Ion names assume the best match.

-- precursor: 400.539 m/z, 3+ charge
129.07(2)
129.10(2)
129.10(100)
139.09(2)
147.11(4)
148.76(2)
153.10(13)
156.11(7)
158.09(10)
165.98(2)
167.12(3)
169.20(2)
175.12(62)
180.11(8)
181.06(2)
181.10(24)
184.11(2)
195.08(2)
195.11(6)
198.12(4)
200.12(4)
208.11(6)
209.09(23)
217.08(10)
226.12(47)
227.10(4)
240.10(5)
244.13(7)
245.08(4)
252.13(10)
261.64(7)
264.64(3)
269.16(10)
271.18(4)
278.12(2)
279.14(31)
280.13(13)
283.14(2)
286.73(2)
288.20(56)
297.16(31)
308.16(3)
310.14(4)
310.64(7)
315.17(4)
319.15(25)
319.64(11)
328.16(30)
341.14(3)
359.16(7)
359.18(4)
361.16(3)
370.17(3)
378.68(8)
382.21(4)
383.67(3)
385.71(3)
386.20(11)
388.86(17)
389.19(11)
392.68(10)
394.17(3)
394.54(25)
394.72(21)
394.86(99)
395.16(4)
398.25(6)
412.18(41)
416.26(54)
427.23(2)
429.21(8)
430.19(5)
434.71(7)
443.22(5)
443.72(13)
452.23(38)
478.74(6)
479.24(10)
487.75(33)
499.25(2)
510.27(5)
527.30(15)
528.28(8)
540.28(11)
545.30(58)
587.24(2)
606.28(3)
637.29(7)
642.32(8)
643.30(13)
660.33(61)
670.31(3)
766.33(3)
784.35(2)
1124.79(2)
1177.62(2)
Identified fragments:
175.12  y(1)+
288.20  y(2)+
416.26  y(3)+
545.30  y(4)+
660.33  y(5)+
394.72  y(6)++
452.23  y(7)++
487.75  y(8)++
226.12  b(2)+
297.16  b(3)+
412.18  b(4)+
540.28  b(5)+
328.16  b(6)++
784.35  b(7)+
392.68  b(7)++
158.09  y(1)-NH3+
271.18  y(2)-NH3+
398.25  y(3)-H2O+
200.12  y(3)-NH3++
527.30  y(4)-H2O+
528.28  y(4)-NH3+
264.64  y(4)-NH3++
642.32  y(5)-H2O+
643.30  y(5)-NH3+
385.71  y(6)-H2O++
386.20  y(6)-NH3++
443.22  y(7)-H2O++
443.72  y(7)-NH3++
478.74  y(8)-H2O++
479.24  y(8)-NH3++
208.11  b(2)-H2O+
209.09  b(2)-NH3+
279.14  b(3)-H2O+
280.13  b(3)-NH3+
394.17  b(4)-H2O+
261.64  b(5)-H2O++
637.29  b(6)-H2O+
319.15  b(6)-H2O++
319.64  b(6)-NH3++
766.33  b(7)-H2O+
383.67  b(7)-H2O++
198.12  a(2)+
269.16  a(3)+
394.54  prec-H2O+++
394.86  prec-NH3+++
217.08  int(DE-CO)
244.13  int(DK)
245.08  int(DE)
315.17  int(KAD)
359.16  int(DKD)
430.19  int(ADKD)
Leading candidate: D[Dehydrated]KADKDEQIR - 0.85
Modifications: dehydration on D1
Molecular formula: C49H82N16O19
Explained intensity: 76%
Bonds covered: 8 of 9
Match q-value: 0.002
Source protein: DNA repair protein RAD50 (RAD50, Q92878)
Location: 544-553
Precursor neutral mass: 1198.595 Da
Stretches of unproven order: D1-K2

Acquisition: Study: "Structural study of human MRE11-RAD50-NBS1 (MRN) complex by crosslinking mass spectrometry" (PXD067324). The sample originates from Homo sapiens. Crosslinking mass spectrometry of purified recombinant human MRE11-RAD50-NBS1 (MRN) complex bound to DNA in the presence of ATM, to support cryo-EM structural models of DNA end sensing. One crosslinked gel sample was injected twice with two stepped collision energy settings. Proteins were digested with trypsin. Acquisition instrument: Orbitrap Exploris 480. Where isotope peaks gave a fragment's charge, it was converted to its singly charged m/z.